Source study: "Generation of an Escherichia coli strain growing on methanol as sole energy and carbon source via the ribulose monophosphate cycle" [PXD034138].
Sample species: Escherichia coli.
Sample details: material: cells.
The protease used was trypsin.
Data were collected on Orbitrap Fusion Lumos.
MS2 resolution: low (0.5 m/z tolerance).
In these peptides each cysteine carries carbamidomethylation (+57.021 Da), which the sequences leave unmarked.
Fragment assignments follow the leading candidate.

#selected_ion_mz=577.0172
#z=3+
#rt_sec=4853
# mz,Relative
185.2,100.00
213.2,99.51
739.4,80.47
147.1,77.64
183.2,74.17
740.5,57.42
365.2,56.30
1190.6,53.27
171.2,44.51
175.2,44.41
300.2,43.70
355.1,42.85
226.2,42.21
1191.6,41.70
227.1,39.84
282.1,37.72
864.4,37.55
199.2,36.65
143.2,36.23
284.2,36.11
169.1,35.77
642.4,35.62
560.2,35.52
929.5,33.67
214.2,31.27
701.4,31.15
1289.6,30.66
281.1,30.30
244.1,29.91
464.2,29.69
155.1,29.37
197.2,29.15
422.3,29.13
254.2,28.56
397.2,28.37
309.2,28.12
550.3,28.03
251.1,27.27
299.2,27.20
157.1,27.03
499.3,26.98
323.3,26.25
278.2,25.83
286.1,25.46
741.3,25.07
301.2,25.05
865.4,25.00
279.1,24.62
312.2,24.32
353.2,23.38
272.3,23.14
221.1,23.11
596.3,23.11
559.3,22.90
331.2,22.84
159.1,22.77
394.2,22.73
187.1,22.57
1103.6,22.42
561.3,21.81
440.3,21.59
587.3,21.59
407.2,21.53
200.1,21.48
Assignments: 147.1 = y1 | 1190.6 = y11 | 171.2 = b3++ | 1191.6 = y11 iso1 | 1289.6 = y12 | 422.3 = b4-H2O | 499.3 = y5 | 323.3 = b3-H2O | 221.1 = b4++ | 331.2 = y3 | 1103.6 = y10 | 440.3 = b4 | 407.2 = b8++
Call: KVLVVSADVYRPAAIK
P(correct): 0.99
Modified residues: none
Chemical formula: C80H137N21O21
Theoretical neutral mass: 1728.0298 Da
Explained intensity: 20%
Bond coverage: 8 of 15
Source protein: Signal recognition particle protein (ffh, P0AGD9)
Location: 131-146
Protein's organism: Escherichia coli
Neutral mass: 1728.030 Da